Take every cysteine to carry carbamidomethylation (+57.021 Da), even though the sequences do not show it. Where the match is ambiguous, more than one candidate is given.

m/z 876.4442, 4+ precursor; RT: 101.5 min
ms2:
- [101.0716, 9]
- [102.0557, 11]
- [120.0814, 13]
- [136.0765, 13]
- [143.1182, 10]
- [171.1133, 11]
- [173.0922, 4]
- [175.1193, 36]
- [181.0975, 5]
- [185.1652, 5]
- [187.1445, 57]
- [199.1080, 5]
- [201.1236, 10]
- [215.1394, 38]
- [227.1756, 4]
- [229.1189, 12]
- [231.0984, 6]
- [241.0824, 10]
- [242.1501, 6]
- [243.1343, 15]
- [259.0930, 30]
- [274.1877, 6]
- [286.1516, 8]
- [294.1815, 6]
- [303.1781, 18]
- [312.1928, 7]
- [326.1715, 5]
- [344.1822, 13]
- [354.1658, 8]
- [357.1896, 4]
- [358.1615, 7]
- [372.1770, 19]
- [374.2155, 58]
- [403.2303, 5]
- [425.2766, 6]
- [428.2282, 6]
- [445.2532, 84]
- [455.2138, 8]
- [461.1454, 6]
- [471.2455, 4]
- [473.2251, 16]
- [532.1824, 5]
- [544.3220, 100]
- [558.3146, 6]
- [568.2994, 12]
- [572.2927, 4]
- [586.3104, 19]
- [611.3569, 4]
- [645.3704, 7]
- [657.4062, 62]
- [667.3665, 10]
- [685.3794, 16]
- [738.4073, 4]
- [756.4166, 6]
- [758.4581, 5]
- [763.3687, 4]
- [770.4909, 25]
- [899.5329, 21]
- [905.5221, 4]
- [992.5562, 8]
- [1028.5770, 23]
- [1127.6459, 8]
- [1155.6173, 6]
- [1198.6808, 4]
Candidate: TLEELVACDNAAQK[GG]M[Oxidation]QTVTAAVEELLVAAQR (confidence 0.99)
Formula: C146H248N42O53S2; Calculated monoisotopic mass: 3501.7443 Da; Share of listed intensity explained: 88%; Cleavages seen: 17 of 30; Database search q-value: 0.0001; Source protein: Growth arrest and DNA damage-inducible protein GADD45 beta (GADD45B, O75293); Residues: 2-32; Protein's organism: Homo sapiens
Peak labels: y5 at 544.3220 | y4 at 445.2532 | y6 at 657.4062 | y3 at 374.2155 | a2 at 187.1445 | b2 at 215.1394 | y1 at 175.1193 | int EE at 259.0930 | y7 at 770.4909 | y9 at 1028.5770 | y8 at 899.5329 | int LEE at 372.1770 | b5 at 586.3104 | y2 at 303.1781 | b4 at 473.2251 | b6 at 685.3794 | int LE at 243.1343 | b3 at 344.1822 | int VE at 229.1189 | b5-H2O at 568.2994 | int VA at 171.1133 | immonium E at 102.0557 | b6-H2O at 667.3665 | int TV at 201.1236 | int EE-H2O at 241.0824 | int VA-CO at 143.1182 | immonium Q at 101.0716 | y10 at 1127.6459 | y2-NH3 at 286.1516 | int LEE-H2O at 354.1658 | b4-H2O at 455.2138 | int VEE at 358.1615 | a5 at 558.3146 | int ACDN at 461.1454 | int EE-CO at 231.0984 | b7 at 756.4166 | y4-NH3 at 428.2282 | int AAV at 242.1501 | b3-H2O at 326.1715 | int TA at 173.0922 | y3-NH3 at 357.1896 | int LL at 227.1756 | b7-H2O at 738.4073 | y11 at 1198.6808 | int EELV at 471.2455

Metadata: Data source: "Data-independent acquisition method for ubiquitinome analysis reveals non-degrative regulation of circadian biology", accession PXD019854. Taxonomy: Homo sapiens. The study develops a data-independent acquisition workflow for antibody-enriched diGly (ubiquitin remnant) peptides and applies it to TNF signaling and the circadian ubiquitinome in human cell lines. Recorded for this sample: strain: U2OS; material: cells; treatment: MG132 (proteasome inhibitor); dose: 10 µM; time: 4 h; medium: DMEM with 10% fetal bovine serum; extract: diGly (K-ε-GG) antibody enrichment; fraction: pool P2. The protease used was trypsin. Precursors were fragmented using HCD; instrument: Q Exactive.